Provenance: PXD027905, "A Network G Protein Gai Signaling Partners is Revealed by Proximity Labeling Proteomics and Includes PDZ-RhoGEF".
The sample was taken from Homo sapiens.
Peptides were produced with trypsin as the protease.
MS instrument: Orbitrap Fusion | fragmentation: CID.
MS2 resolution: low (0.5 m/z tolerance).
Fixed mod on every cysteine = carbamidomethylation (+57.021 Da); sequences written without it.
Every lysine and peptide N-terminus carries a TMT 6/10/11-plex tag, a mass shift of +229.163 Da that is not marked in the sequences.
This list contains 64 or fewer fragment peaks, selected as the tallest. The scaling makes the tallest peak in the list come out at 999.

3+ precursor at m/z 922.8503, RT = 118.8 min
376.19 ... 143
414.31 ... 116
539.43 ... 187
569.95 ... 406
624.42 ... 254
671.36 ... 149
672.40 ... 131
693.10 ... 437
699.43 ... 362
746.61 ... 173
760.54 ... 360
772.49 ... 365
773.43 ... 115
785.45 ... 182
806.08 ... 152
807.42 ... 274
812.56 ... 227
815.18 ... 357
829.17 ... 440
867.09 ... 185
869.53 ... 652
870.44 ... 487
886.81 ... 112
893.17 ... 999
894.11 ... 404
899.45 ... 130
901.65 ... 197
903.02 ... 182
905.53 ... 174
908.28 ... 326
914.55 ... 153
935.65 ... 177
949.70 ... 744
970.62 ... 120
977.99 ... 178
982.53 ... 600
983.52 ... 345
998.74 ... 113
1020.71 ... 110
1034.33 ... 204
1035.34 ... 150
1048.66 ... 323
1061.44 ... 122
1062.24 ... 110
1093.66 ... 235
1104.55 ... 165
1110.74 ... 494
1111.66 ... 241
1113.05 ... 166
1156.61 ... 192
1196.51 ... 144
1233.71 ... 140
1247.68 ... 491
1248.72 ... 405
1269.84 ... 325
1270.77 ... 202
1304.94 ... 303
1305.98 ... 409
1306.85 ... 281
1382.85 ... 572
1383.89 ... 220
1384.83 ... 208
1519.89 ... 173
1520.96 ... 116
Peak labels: {"y1": 376.19, "y2": 539.43, "y3": 699.43, "y4": 812.56, "y6": 982.53, "y7": 1110.74, "y8": 1247.68, "y8 2+": 624.42, "y9": 1384.83, "y9 2+": 693.10, "y11 2+": 806.08, "y13 2+": 899.45, "y16 2+": 1048.66, "y17 2+": 1113.05, "y18 3+": 785.45, "y19 2+": 1233.71, "b2": 414.31, "b4": 671.36, "b5": 772.49, "b7": 970.62, "b9": 1156.61, "b10": 1269.84, "b11": 1382.85, "b12": 1519.89, "b12 2+": 760.54, "b13 2+": 829.17, "b14 2+": 893.17, "b16 2+": 977.99, "b19 2+": 1196.51, "y7-NH3": 1093.66, "y5 or b6": 869.53, "y14 2+ or b15 2+": 949.70, "b5 13C": 773.43, "y6 13C": 983.52, "y7 13C": 1111.66, "y8 13C": 1248.72, "b10 13C": 1270.77, "b11 13C": 1383.89, "b12 13C": 1520.96}
Proposed peptide: ALQETPTSVLLHHQIGLCYK
Probability correct: 0.99
Formula: C119[13C]8H206N30[15N]2O34S
Matched intensity: 68%
Bonds covered: 16 of 19
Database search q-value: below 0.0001
Protein: Antiviral innate immune response effector IFIT1 (IFIT1, P09914)
Species: Homo sapiens
Neutral mass: 2765.529 Da
Stretches of unproven order: P6-T7, S8-V9, I15-G16